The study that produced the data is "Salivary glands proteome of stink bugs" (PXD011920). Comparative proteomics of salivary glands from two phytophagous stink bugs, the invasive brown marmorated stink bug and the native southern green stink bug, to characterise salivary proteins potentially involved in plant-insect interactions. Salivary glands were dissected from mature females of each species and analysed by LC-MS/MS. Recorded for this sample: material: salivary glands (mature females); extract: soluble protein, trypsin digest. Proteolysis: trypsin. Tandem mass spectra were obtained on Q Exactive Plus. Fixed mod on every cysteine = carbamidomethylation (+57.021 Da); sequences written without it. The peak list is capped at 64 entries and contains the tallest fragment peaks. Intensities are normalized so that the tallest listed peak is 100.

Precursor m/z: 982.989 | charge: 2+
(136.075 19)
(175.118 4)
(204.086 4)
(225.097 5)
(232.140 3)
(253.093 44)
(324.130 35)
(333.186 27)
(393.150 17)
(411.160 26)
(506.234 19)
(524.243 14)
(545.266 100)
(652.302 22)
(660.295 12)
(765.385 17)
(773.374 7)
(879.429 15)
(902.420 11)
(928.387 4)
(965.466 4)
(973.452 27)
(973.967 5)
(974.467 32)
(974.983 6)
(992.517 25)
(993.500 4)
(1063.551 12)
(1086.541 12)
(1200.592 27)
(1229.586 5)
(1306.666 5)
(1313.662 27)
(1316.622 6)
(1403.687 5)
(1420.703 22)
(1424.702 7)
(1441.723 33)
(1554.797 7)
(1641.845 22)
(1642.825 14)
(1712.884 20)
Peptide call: DHASIQLNIAEIDPDTGR, 0.99
Mods: none | Intensity explained: 90% | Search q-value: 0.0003 | Precursor neutral mass: 1963.963 Da | Residues the ladder does not order: D1-H2, P14-D15
Interpreted peaks:
- 175.118: y1 +R
- 232.140: y2 +G
- 333.186: y3 +T
- 545.266: y5 +PD
- 660.295: y6 +D
- 773.374: y7 +I
- 902.420: y8 +E
- 973.452: y9 +A
- 1086.541: y10 +I
- 1200.592: y11 +N
- 1313.662: y12 +L
- 1441.723: y13 +Q
- 1554.797: y14 +I
- 1641.845: y15 +S
- 1712.884: y16 +A
- 253.093: b2 +DH
- 324.130: b3 +A
- 411.160: b4 +S
- 524.243: b5 +I
- 652.302: b6 +Q
- 765.385: b7 +L
- 879.429: b8 +N
- 992.517: b9 +I
- 1063.551: b10 +A
- 1420.703: b13 +EID
- 1424.702: y13-17
- 393.150: b4-18
- 506.234: b5-18
- 1403.687: b13-17
- 225.097: a2
- 973.967: parent-18^2
- 974.467: parent-17^2